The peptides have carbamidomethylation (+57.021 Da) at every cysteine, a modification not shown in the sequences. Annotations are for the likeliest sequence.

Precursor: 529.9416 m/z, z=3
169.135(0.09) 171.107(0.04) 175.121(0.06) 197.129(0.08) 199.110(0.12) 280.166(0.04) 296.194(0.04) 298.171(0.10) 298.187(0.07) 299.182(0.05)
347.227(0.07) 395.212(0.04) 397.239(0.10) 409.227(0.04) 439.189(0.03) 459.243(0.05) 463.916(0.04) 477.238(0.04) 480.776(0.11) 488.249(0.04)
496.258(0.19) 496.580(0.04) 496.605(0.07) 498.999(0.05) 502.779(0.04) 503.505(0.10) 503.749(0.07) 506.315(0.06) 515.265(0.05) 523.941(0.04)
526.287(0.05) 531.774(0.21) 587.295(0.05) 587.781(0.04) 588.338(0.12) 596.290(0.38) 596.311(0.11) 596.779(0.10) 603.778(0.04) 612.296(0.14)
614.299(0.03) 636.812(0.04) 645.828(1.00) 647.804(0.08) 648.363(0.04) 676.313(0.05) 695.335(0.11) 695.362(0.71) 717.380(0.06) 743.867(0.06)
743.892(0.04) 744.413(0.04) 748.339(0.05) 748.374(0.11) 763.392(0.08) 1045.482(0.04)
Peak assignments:
y1 +R: 175.121
y7: 748.374
y9²⁺ +AR: 488.249
y10²⁺ +S: 531.774
y11²⁺ +E: 596.290
y12²⁺ +V: 645.828
y13²⁺ +V: 695.362
y14²⁺ +P: 743.892
y14³⁺: 496.258
b2 +TP: 199.110
b3 +V: 298.171
b4 +V: 397.239
b5 +E: 526.287
y10-NH3: 1045.482
y11-H2O²⁺: 587.295
y11-NH3²⁺: 587.781
y12-H2O²⁺: 636.812
b3-H2O: 280.166
precursor-H2O³⁺: 523.941
int PV-CO: 169.135
int PV: 197.129
Best match: TPVVESARPNSTSSR (prob. 0.99)
Molecular formula: C64H110N22O25
Calculated monoisotopic mass: 1586.8012 Da
Precursor mass error: +1.1 ppm
Backbone bonds with an ion: 8 of 14
Species: Homo sapiens
Precursor neutral mass: 1586.803 Da

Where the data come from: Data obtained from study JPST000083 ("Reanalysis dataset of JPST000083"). This sample is of Homo sapiens origin. iPSC protein digest analysed without prefractionation on a two-meter monolithic silica C18 capillary column coupled to a TripleTOF 5600; data searched with ProteinPilot, X!Tandem and Comet against UniProt/Swiss-Prot human. Sample details: strain: 414C2 induced pluripotent stem cell line; material: cells. Protease: trypsin. Instrument for these spectra: TripleTOF 5600.